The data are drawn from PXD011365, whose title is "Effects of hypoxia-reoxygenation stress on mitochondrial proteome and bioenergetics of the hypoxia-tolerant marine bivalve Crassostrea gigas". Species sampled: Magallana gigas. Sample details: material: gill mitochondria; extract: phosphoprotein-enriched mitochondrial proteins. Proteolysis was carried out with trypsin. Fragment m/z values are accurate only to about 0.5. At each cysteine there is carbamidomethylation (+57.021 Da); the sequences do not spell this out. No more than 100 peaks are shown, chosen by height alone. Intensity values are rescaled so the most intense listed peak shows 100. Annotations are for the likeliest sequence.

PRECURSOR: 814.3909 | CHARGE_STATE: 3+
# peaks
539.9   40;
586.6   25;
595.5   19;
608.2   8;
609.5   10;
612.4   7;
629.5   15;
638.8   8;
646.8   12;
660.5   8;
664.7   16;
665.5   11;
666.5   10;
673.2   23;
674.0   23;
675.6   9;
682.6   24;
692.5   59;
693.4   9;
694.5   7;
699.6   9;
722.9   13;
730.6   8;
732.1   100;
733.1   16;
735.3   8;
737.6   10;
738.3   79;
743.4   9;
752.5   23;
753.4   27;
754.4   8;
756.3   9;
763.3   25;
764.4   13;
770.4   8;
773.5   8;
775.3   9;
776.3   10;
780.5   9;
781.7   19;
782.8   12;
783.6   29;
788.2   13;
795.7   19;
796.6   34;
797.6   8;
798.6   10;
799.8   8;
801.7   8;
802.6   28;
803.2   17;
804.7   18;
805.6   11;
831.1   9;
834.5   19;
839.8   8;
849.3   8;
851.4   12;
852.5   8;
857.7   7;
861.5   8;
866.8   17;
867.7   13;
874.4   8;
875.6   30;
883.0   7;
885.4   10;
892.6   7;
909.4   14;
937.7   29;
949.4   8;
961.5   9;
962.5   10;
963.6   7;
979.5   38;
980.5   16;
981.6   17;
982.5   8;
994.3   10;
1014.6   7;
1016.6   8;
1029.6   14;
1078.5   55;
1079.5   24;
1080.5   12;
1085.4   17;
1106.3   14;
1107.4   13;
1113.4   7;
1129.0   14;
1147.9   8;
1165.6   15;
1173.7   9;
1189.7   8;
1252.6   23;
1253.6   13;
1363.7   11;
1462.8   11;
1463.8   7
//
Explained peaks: y14++ = 732.1, y6 = 692.5, y10 = 1078.5, y10++ = 539.9, b10 = 979.5, b18++ = 875.6, y7 = 763.3, b14++ = 682.6, y10 M+1 = 1079.5, y12 = 1252.6, y8 = 834.5, b12++ or y5 = 595.5, b16++ = 804.7, y9 or b20++ = 981.6, b10 M+1 = 980.5, y11 = 1165.6, y12 M+1 = 1253.6, b9 = 851.4, b14 = 1363.7, y14 = 1462.8, b10-NH3 = 962.5, y6 M+1 = 693.4, b10-H2O = 961.5, b9 M+1 = 852.5, b13++ = 638.8, b12 = 1189.7, y14 M+1 = 1463.8, b10-NH3 M+1 = 963.6
Peptide candidates:
  SHLTGPGNSQPISSPFAAPDMMAK [0.99]
Formula: C105H165N29O34S2
Monoisotopic mass: 2440.1515 Da
Precursor error: -0.3 ppm
Matched intensity: 40%
Backbone bonds with an ion: 8 of 23
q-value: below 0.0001
Order not fixed by the main ion series: S1-S9, P11-I12, P15-F16, P19-K24